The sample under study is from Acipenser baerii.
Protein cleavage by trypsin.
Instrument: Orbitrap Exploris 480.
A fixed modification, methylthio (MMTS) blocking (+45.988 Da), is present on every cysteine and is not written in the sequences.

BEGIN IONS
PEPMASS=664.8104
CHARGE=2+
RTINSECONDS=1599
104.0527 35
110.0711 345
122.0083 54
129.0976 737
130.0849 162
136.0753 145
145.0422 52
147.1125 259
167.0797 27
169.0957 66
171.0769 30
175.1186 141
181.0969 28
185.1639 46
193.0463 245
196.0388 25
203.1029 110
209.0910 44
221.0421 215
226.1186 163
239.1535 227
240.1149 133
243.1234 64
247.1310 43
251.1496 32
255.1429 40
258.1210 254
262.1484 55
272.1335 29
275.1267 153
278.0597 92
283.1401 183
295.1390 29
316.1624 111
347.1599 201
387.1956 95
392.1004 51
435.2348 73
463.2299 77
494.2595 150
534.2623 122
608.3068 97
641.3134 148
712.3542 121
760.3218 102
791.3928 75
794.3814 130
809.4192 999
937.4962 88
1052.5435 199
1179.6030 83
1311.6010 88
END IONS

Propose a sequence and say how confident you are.
- CAGNKPAFFAEK: 99%

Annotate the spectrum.
y7: 809.42
y1: 147.11
a2: 193.05
b2: 221.04
y1-NH3: 130.08
y4: 494.26
y5: 641.31
internal-PAFFA: 534.26
y6: 712.35
internal-PAF: 316.16
b3: 278.06
y8: 937.50
y11: 1179.60
internal-PAFF: 463.23
y7-H2O: 791.39
a1: 122.01
b4: 392.10

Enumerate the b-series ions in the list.
b2, b3 and b4.

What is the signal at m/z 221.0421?
m/z 221.0421 is due to b2, that is, the first 2 residues (CA), charge 1+.

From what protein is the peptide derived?
Annexin (EOD39_7575, A0A444U6F4, Acipenser ruthenus), residues 261 to 272; number of other genes with the same peptide: 1.

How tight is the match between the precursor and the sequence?
The theoretical m/z is 664.8099, which gives an error of +0.7 ppm.